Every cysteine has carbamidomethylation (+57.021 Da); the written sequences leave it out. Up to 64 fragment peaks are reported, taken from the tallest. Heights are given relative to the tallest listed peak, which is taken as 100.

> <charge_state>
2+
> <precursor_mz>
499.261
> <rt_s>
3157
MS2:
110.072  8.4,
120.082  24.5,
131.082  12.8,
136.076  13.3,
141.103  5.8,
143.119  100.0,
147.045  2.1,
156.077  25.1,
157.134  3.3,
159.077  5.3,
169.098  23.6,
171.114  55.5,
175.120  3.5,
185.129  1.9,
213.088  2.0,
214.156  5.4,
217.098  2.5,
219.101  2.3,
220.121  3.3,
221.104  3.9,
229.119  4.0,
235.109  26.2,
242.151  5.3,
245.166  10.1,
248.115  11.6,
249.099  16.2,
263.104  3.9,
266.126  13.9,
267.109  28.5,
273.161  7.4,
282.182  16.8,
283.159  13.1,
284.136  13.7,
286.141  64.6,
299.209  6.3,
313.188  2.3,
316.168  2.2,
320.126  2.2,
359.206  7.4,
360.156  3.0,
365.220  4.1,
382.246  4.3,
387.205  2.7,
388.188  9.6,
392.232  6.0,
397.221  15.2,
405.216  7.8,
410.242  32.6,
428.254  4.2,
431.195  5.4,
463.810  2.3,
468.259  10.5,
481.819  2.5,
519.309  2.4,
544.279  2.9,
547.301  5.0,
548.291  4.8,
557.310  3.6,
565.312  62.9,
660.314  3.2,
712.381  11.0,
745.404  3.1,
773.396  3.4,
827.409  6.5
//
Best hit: GLDFPAIQH - 99%
Mods: none
Molecular formula: C46H68N12O13
Explained intensity: 77%
Protein: Probable ATP-dependent RNA helicase DDX41 (DDX41, Q9UJV9)
Protein positions: 495-503
Organism: Homo sapiens
Neutral mass: 996.507 Da
Residues whose order the peaks leave open: G1-L2
Assigned peaks: 110.07: imm H; 120.08: imm F; 141.10: internal PA-CO; 143.12: a2; 156.08: y1; 157.13: internal AI-CO; 169.10: internal PA; 171.11: b2; 185.13: internal AI; 214.16: internal IQ-CO; 229.12: internal LD; 235.11: internal DF-CO; 242.15: internal IQ; 263.10: internal DF; 266.13: y2-H2O; 267.11: y2-NH3; 282.18: internal PAI; 283.16: y5^2; 284.14: y2; 286.14: b3; 313.19: internal AIQ; 316.17: internal FPA; 360.16: internal DFP; 397.22: y3; 410.24: internal PAIQ; 431.20: internal DFPA; 468.26: y4; 548.29: y5-NH3; 565.31: y5; 712.38: y6; 827.41: y7

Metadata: The sample is from Homo sapiens. Fragmentation used: HCD.